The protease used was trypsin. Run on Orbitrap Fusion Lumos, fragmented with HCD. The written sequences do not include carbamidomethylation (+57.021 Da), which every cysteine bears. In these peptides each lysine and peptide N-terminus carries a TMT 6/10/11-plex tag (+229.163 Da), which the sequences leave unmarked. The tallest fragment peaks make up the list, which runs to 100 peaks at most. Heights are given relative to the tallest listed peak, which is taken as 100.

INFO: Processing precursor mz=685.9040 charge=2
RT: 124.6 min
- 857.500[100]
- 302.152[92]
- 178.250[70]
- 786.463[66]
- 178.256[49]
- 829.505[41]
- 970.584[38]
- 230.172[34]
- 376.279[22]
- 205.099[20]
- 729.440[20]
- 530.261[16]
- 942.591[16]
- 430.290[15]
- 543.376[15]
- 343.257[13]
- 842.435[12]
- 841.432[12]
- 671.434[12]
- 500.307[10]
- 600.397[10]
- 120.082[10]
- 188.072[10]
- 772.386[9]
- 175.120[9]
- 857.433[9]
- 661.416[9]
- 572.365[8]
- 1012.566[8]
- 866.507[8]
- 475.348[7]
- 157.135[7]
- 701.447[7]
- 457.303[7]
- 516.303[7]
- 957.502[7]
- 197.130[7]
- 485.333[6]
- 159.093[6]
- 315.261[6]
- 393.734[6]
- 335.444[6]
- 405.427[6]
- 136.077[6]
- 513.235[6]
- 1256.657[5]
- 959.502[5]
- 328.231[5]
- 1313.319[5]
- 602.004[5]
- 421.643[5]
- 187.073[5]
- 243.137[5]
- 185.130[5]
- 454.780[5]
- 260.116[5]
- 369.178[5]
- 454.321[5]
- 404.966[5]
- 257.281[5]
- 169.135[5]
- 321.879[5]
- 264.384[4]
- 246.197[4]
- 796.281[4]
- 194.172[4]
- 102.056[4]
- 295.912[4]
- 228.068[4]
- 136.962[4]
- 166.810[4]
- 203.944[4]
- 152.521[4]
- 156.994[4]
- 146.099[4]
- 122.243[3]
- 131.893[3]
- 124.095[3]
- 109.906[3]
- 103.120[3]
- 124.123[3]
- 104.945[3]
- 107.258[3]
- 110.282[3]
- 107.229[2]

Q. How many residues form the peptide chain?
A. The peptide has 11 residues.

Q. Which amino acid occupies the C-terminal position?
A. The residue is tryptophan (W).

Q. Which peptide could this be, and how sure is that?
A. LSLGEGAIVPW (prob. 0.99)

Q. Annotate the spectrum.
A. y1 = 205.099; y2 = 302.152; b1 = 343.257; b2 = 430.290; b3 = 543.376; b4 = 600.397; b5 = 729.440; b6 = 786.463; b7 = 857.500; b8 = 970.584; a1 = 315.261; a5 = 701.447; a7 = 829.505; a8 = 942.591; Imm-E = 102.056; Imm-W = 159.093; intact tag = 230.172

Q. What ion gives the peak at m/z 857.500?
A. The peak at m/z 857.500 is assigned to b7, which represents the first 7 residues (LSLGEGA), charge 1+.

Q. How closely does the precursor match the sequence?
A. Theory gives m/z 685.8977; the error is then +9.2 ppm.

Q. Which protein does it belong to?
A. UvrABC system protein A (uvrA, B8FYX7), residues 299 to 309.

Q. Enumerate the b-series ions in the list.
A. b1, b2, b3, b4, b5, b6, b7 and b8.